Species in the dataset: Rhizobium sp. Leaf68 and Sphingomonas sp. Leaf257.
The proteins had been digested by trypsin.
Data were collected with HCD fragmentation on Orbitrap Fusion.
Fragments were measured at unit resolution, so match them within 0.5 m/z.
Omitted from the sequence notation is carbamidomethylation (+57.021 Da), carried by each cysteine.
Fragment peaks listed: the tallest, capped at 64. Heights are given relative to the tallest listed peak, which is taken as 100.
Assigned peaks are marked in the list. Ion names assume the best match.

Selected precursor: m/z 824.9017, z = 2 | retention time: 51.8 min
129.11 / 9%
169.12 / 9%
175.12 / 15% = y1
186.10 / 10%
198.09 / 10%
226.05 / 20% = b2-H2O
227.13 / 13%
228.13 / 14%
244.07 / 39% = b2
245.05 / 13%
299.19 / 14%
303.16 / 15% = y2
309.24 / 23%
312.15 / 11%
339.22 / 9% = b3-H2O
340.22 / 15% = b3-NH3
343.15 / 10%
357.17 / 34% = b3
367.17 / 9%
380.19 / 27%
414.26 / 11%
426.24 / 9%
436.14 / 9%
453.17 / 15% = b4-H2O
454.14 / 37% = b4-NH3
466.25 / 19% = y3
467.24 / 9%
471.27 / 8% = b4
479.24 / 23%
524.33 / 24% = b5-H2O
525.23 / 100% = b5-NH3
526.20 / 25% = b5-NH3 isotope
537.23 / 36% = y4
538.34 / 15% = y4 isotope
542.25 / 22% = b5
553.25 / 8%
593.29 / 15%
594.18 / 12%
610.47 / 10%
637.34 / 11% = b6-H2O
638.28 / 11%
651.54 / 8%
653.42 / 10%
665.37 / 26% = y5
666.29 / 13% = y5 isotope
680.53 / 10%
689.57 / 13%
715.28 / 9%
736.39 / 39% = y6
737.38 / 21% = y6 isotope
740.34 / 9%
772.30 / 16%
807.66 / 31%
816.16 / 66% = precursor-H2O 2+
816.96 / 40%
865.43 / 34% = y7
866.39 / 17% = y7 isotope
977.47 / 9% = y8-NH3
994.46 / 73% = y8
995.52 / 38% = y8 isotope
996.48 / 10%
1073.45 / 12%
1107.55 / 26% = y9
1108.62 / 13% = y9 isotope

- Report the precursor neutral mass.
  It comes to 1647.789 Da, via (m/z − 1.00728) × 2.

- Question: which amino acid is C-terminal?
  R, that is, arginine.

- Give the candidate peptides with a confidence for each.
  QDLNAIEEAQAYQR
Confidence in the match: near certain

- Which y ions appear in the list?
  y1, y2, y3, y4, y5, y6, y7, y8 and y9.

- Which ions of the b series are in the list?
  b2, b3, b4 and b5.

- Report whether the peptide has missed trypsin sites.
  None present.

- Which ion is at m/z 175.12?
  m/z 175.12 corresponds to y1, i.e. the last residue (R), charge 1+.